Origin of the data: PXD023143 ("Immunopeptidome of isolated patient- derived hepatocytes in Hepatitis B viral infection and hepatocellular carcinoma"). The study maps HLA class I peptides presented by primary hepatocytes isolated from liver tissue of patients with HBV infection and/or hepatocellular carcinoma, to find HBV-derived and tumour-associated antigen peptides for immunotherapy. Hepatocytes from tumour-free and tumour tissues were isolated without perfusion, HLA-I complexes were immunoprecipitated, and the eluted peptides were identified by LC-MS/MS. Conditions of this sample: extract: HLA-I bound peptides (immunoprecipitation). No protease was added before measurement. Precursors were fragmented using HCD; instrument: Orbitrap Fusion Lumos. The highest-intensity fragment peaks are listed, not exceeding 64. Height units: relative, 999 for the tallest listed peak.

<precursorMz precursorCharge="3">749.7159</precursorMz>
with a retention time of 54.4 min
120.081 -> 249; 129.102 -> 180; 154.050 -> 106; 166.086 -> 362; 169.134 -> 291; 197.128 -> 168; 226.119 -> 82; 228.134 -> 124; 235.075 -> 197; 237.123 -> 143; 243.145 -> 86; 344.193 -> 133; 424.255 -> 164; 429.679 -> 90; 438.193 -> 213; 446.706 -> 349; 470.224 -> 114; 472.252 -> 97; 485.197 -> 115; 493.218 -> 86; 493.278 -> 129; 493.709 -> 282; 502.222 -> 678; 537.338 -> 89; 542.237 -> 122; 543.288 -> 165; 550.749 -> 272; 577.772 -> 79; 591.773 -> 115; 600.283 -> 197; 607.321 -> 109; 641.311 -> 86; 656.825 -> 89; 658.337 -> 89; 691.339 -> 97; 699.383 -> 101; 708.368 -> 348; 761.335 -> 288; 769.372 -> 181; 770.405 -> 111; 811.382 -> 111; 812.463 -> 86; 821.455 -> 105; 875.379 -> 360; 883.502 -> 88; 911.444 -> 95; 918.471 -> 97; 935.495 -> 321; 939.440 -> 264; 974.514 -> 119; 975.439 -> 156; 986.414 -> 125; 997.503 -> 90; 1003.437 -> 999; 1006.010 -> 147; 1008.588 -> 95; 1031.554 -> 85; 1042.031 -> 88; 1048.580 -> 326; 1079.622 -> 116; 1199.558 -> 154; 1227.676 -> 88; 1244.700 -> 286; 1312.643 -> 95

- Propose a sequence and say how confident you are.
  SM(+15.99)ANRGQNQPVLNITNKQAF
Reliability: confident, 99%

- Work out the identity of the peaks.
  - 1003.44: b9
- 502.22: b9^2+
- 166.09: y1
- 875.38: b8
- 708.37: y6
- 1048.58: y9
- 935.50: y8
- 169.13: int. PV-CO
- 761.34: b7
- 1244.70: y11
- 493.71: b9-NH3^2+
- 550.75: b10^2+
- 939.44: b9-CH4SO
- 120.08: imm. F
- 438.19: b8^2+
- 235.08: b2
- 600.28: b11^2+
- 197.13: int. PV
- 424.26: int. PVLN
- 975.44: a9
- 1199.56: b11
- 1006.01: b18^2+
- 237.12: y2
- 344.19: int. TNK
- 493.28: y4
- 986.41: b9-NH3
- 228.13: int. LN
- 542.24: b10-NH3^2+
- 591.77: b11-NH3^2+
- 811.38: b8-CH4SO
- 607.32: y5
- 821.46: y7
- 918.47: y8-NH3
- 472.25: int. TNKQ
- 691.34: y6-NH3
- 1312.64: b12
- 429.68: b8-NH3^2+
- 997.50: b18-NH3^2+
- 537.34: int. PVLNI
- 656.83: b12^2+
- 1227.68: y11-NH3
- 493.22: b9-H2O^2+
- 243.15: int. NK
- 1031.55: y9-NH3
- 226.12: int. QP

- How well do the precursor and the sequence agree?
  The theoretical value, m/z 749.7148, yields a relative error of +1.5 ppm.

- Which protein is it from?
  Carbamoyl-phosphate synthase [ammonia], mitochondrial (CPS1, P31327), residues 312 to 331.

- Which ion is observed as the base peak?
  The peak at m/z 1003.437 is assigned to b9, which represents the first 9 residues (SMANRGQNQ), charge 1+.

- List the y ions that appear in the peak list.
  y1, y2, y4, y5, y6, y7, y8, y9 and y11.